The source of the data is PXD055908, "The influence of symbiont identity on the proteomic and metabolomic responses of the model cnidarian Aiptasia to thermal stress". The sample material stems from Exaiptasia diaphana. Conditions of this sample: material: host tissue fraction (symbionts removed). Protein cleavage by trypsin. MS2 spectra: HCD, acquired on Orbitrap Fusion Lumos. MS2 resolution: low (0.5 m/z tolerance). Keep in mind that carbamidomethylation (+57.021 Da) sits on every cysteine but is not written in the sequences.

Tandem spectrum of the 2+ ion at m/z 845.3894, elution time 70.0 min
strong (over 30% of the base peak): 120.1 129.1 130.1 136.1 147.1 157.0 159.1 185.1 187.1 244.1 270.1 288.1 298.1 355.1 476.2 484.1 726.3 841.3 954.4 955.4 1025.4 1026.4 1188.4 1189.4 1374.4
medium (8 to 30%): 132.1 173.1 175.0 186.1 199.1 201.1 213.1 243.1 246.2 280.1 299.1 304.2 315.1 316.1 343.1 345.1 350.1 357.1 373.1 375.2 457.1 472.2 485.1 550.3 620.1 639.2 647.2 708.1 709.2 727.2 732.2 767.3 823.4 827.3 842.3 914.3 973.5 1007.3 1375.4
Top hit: EWGEYALDSYTEVK
Match confidence: 99%
Monoisotopic mass: 1688.7570 Da
Matched intensity: 60%
Bonds covered: 12 of 13
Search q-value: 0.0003
Order not shown by the fragments: E1-W2
Interpreted peaks:
1025.4 y9
954.4 y8
841.3 y7
1188.4 y10
298.1 b2-H2O
136.1 Imm-Y
129.1 y1-H2O
288.1 a2
159.1 Imm-W
1026.4 y9 iso1
484.1 b4-H2O
726.3 y6
1189.4 y10 iso1
476.2 y4
355.1 b3-H2O
147.1 y1
955.4 y8 iso1
1374.4 y12
373.1 b3
842.3 y7 iso1
246.2 y2
357.1 y3-H2O
647.2 b5-H2O
639.2 y5
823.4 y7-H2O
345.1 a3
727.2 y6 iso1
375.2 y3
1375.4 y12 iso1
709.2 y6-NH3
708.1 a6
1007.3 y9-H2O
485.1 b4-H2O iso1